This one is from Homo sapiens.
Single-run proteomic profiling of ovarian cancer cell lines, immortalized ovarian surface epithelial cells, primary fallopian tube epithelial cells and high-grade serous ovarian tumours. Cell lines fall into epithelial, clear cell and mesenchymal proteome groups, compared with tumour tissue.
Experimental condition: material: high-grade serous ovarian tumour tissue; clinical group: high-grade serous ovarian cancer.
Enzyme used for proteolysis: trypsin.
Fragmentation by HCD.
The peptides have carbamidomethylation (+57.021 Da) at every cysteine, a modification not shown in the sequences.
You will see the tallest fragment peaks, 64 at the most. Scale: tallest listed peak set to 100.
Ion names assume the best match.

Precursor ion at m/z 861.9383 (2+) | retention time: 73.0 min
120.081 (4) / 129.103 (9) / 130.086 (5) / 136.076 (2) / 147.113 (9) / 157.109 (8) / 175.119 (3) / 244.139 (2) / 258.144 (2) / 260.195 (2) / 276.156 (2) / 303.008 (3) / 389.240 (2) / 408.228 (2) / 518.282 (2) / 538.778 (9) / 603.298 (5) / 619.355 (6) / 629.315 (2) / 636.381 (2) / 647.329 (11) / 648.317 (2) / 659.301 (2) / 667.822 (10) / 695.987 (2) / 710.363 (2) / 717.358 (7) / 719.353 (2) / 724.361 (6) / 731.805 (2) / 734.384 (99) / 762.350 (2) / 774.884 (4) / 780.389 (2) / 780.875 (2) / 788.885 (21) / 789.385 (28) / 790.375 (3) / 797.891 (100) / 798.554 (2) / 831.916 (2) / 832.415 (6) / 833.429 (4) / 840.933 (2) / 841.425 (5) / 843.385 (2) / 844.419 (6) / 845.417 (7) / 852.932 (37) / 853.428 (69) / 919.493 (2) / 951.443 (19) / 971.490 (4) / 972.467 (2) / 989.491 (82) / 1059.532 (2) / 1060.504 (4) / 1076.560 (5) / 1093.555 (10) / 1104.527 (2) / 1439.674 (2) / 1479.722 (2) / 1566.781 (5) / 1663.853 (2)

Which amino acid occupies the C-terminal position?
Lysine (K)

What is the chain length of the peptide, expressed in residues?
The peptide has 14 residues.

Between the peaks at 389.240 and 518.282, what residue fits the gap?
For a gap of 129.042, the match is glutamate (E), with residue mass 129.043.

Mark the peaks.
147.113 = y1, 276.156 = y2, 389.240 = y3, 518.282 = y4, 647.329 = y5, 762.350 = y6, 989.491 = y8, 1104.527 = y9, 1479.722 = y12, 1566.781 = y13, 244.139 = b2, 619.355 = b5, 734.384 = b6, 1076.560 = b9, 538.778 = b9++, 603.298 = b10++, 667.822 = b11++, 724.361 = b12++, 788.885 = b13++, 129.103 = y1-H2O, 130.086 = y1-NH3, 258.144 = y2-H2O, 629.315 = y5-H2O, 971.490 = y8-H2O, 972.467 = y8-NH3, 774.884 = y13-H2O++, 717.358 = b6-NH3, 1059.532 = b9-NH3, 659.301 = b11-NH3++, 852.932 = precursor-H2O++, 853.428 = precursor-NH3++, 136.076 = immonium Y, 789.385 = b13++ isotope

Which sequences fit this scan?
RSVYIDARDEELEK 0.99

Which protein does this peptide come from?
Zinc finger CCCH domain-containing protein 15 (ZC3H15, Q8WU90), residues 134 to 147.